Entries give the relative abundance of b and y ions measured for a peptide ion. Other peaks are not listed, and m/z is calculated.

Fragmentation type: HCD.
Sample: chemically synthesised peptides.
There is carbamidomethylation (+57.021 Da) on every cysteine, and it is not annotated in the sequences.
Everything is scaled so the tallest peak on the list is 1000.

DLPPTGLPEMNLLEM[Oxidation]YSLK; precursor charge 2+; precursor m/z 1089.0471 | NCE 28
229.12:23 b2
326.17:23 b3
581.29:35 b6
694.38:128 b7
786.37:23 y6
926.47:12 y16^2
974.99:1000 y17^2
1483.72:35 y12

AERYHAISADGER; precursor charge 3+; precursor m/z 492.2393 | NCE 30
175.12:90 y1
329.16:550 b5^2
357.19:20 b3
361.18:280 y3
364.68:730 b6^2
421.22:160 b7^2
464.74:80 b8^2
476.21:120 y4
478.23:10 y9^2
500.25:20 b9^2
520.25:20 b4
547.25:180 y5
557.77:30 b10^2
586.28:10 b11^2
634.28:1000 y6
637.82:20 y11^2
657.31:250 b5
702.34:20 y12^2
728.35:280 b6
747.36:280 y7
818.40:110 y8
841.43:20 b7

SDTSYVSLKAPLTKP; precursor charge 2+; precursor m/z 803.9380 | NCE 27
116.07:310 y1
203.07:190 b2
244.17:760 y2
304.11:270 b3
345.21:210 y3
391.15:210 b4
458.30:60 y4
477.80:30 y9^2
527.34:120 y10^2
554.21:480 b5
555.35:650 y5
575.29:40 b11^2
608.87:150 y11^2
626.39:430 y6
652.38:260 y12^2
653.28:480 b6
682.36:170 b13^2
702.91:600 y13^2
740.31:210 b7
746.41:550 b14^2
754.48:450 y7
760.42:30 y14^2
853.39:250 b8
867.57:220 y8
954.60:1000 y9
981.49:110 b9
1052.53:810 b10
1149.58:40 b11
1216.73:160 y11
1262.66:610 b12
1303.76:90 y12
1363.71:700 b13
1491.81:120 b14

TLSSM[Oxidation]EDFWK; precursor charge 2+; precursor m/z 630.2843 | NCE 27
147.11:70 y1
215.14:420 b2
302.17:50 b3
333.19:70 y2
436.19:30 y6^2
479.70:40 y7^2
480.26:60 y3
523.22:100 y8^2
579.76:50 y9^2
595.29:40 y4
724.33:60 y5
871.37:80 y6
958.40:170 y7
1045.43:1000 y8
1158.51:10 y9

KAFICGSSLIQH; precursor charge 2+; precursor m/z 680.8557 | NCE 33
156.08:1000 y1
200.14:50 b2
284.14:110 y2
347.21:80 b3
397.22:70 y3
451.21:10 y8^2
460.29:70 b4
510.30:20 y4
597.34:20 y5
620.32:30 b5
684.37:10 y6
741.39:70 y7
764.38:20 b7
851.41:60 b8
901.42:100 y8
964.49:110 b9
1014.50:40 y9
1077.58:70 b10
1161.57:40 y10
1205.63:30 b11
1232.61:30 y11

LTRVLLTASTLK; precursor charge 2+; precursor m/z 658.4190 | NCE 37
147.11:1000 y1
215.14:110 b2
260.20:420 y2
361.24:90 y3
371.24:110 b3
399.27:60 b7^2
434.78:40 b8^2
448.28:90 y4
470.31:50 b4
519.31:40 y5
583.39:160 b5
601.88:50 y11^2
620.36:60 y6
696.48:290 b6
733.45:60 y7
797.52:230 b7
868.56:280 b8
945.60:20 y9
955.59:250 b9
1056.64:480 b10
1169.73:140 b11
1202.75:60 y11

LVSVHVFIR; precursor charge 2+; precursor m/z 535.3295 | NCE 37
175.12:350 y1
213.16:390 b2
288.20:60 y2
300.19:230 b3
336.20:680 y5^2
385.74:100 y6^2
429.25:250 y7^2
435.27:330 y3
478.79:140 y8^2
534.34:520 y4
536.32:30 b5
671.40:1000 y5
770.47:160 y6
857.50:920 y7
956.57:90 y8

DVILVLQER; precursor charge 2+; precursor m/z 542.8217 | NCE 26
175.12:40 y1
215.10:660 b2
304.16:80 y2
322.69:20 y5^2
328.19:790 b3
379.23:30 y6^2
432.22:290 y3
435.77:300 y7^2
441.27:430 b4
540.34:180 b5
545.30:800 y4
644.37:1000 y5
653.42:30 b6
757.46:920 y6
870.54:340 y7

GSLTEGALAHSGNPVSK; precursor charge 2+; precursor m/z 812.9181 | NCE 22
147.11:130 y1
234.14:620 y2
258.14:40 b3
359.19:180 b4
430.27:680 y4
448.73:30 y9^2
488.24:150 b5
540.79:50 y11^2
544.31:90 y5
545.26:30 b6
569.30:270 y12^2
598.29:270 b13^2
601.33:250 y6
616.29:200 b7
633.83:170 y13^2
646.82:200 b14^2
684.35:600 y14^2
688.36:610 y7
696.35:110 b15^2
729.38:290 b8
739.87:260 b16^2
740.89:270 y15^2
784.41:90 y16^2
800.41:410 b9
825.42:1000 y8
896.46:880 y9
937.47:360 b10
1009.54:460 y10
1024.51:130 b11
1080.58:100 y11
1137.60:430 y12
1195.57:470 b13
1266.64:160 y13
1367.69:80 y14
1391.69:400 b15
1478.72:80 b16

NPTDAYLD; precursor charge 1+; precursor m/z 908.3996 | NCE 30
212.10:490 b2
247.13:70 y2
313.15:130 b3
428.18:600 b4
499.21:1000 b5
662.28:490 b6
775.36:110 b7
794.36:100 y7

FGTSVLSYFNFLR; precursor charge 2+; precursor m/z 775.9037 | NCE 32
175.12:290 y1
205.10:370 b2
288.20:80 y2
306.14:170 b3
393.18:50 b4
435.27:90 y3
492.25:30 b5
549.31:130 y4
696.38:250 y5
859.45:310 y6
946.48:940 y7
1059.56:1000 y8
1158.63:200 y9
1245.66:180 y10
1346.71:30 y11
1403.73:40 y12

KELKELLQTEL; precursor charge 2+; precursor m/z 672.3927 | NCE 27
261.14:125 y2
362.19:312 y3
371.23:125 b3
490.25:188 y4
491.80:62 b8^2
499.32:125 b4
542.32:250 b9^2
603.33:125 y5
606.85:1000 b10^2
628.37:125 b5
741.45:250 b6
854.53:438 b7
973.56:62 y8
982.59:688 b8
1083.64:312 b9
1086.64:125 y9
1212.68:62 b10
1215.68:188 y10

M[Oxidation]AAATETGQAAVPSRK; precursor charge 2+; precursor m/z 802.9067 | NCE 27
147.11:20 y1
219.08:230 b2
290.12:210 b3
361.15:100 b4
462.20:60 b5
487.30:1000 y4
586.37:160 y5
591.24:50 b6
622.83:20 y12^2
657.40:130 y6
658.35:60 y13^2
692.29:30 b7
693.87:180 y14^2
728.44:130 y7
729.39:40 y15^2
749.31:70 b8
856.50:60 y8
877.37:50 b9
913.52:230 y9
948.41:70 b10
1014.57:270 y10
1019.45:80 b11
1118.51:210 b12
1143.61:210 y11
1244.66:320 y12
1302.60:10 b14
1315.70:260 y13
1386.73:120 y14

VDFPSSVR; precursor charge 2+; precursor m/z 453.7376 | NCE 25
175.12:20 y1
215.10:280 b2
273.16:290 y5^2
346.69:530 y6^2
361.22:20 y3
362.17:80 b3
448.25:170 y4
545.30:1000 y5
692.37:330 y6
807.40:210 y7